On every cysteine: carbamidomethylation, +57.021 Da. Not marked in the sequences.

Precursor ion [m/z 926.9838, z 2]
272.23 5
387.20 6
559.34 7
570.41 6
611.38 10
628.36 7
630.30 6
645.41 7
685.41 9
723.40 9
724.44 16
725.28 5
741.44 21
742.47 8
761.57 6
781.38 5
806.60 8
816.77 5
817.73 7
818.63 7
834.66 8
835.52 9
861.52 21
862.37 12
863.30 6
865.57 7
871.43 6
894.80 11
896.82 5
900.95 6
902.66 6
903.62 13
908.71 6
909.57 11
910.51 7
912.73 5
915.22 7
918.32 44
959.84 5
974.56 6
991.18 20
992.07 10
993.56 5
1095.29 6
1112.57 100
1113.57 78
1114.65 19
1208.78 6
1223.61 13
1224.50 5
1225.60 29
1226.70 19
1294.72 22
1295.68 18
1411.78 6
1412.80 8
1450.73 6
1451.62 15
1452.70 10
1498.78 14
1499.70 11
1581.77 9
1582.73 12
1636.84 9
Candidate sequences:
* QLISGELPSGWDNALPR (prob. 0.99)
Mods: none
Elemental formula: C82H129N23O26
Error: +2.8 ppm
Explained intensity: 57%
Protein: transketolase (KP509_24G032100, A0A8T2RVS4)
Organism: Ceratopteris richardii
Measured neutral mass: 1851.953 Da
Stretches of unproven order: Q1-L2, G5-E6, P8-G10, N13-L15, P16-R17
Matched peaks:
272.23 y2
570.41 y5
685.41 y6
871.43 y7
1112.57 y10
1225.60 y11
1411.78 y13
1498.78 y14
806.60 y15²⁺
628.36 b6
741.44 b7
1581.77 b15
611.38 b6-NH3
723.40 b7-H2O
724.44 b7-NH3
1450.73 b14-H2O
1451.62 b14-NH3
918.32 precursor-H2O²⁺
725.28 b7-NH3 iso1
742.47 b7 iso1
1113.57 y10 iso1
1226.70 y11 iso1
1452.70 b14-NH3 iso1
1499.70 y14 iso1
1582.73 b15 iso1

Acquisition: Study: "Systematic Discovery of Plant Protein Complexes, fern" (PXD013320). The biological material was derived from Ceratopteris richardii. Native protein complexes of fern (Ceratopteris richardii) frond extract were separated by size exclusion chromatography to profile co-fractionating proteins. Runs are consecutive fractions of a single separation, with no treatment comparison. Sample conditions: run type: fraction series; material: frond extract; extract: native extract, size exclusion chromatography. Enzyme used for proteolysis: trypsin. Acquisition instrument: Orbitrap Fusion. The fragment scans are low resolution (about ±0.5 m/z).